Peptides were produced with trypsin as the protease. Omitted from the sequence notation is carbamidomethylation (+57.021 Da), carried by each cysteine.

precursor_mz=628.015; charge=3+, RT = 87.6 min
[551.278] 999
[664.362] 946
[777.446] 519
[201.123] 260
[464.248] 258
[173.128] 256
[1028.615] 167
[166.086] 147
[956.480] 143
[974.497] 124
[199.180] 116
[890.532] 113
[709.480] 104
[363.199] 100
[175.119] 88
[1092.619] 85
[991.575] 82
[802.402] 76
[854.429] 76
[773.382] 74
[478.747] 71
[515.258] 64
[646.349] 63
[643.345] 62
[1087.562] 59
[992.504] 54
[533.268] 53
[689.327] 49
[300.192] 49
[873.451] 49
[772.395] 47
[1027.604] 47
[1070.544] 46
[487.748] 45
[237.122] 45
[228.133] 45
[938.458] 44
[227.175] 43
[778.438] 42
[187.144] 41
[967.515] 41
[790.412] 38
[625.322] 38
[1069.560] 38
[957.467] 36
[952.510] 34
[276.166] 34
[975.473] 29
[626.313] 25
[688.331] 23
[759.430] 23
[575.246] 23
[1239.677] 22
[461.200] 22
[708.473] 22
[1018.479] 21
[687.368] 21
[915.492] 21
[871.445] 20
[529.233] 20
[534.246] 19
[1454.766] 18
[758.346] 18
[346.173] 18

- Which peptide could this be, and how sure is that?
  SLVQNTFTTLLLSTSTR
ID confidence: 0.99

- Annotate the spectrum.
  173.128 a2 | 175.119 y1 | 199.180 internal LL-28 | 201.123 b2 | 227.175 internal LL | 228.133 internal VQ | 276.166 y2 | 300.192 b3 | 346.173 y3-17 | 363.199 y3 | 464.248 y4 | 533.268 y5-18 | 534.246 y5-17 | 551.278 y5 | 626.313 b6-17 | 643.345 b6 | 646.349 y6-18 | 664.362 y6 | 759.430 y7-18 | 772.395 b7-18 | 773.382 b7-17 | 777.446 y7 | 790.412 b7 | 873.451 b8-18 | 890.532 y8 | 974.497 b9-18 | 975.473 b9-17 | 991.575 y9 | 992.504 b9 | 1092.619 y10

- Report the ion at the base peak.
  Assignment for m/z 551.278: y5, i.e. the last 5 residues (STSTR), charge 1+.

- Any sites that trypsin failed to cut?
  No.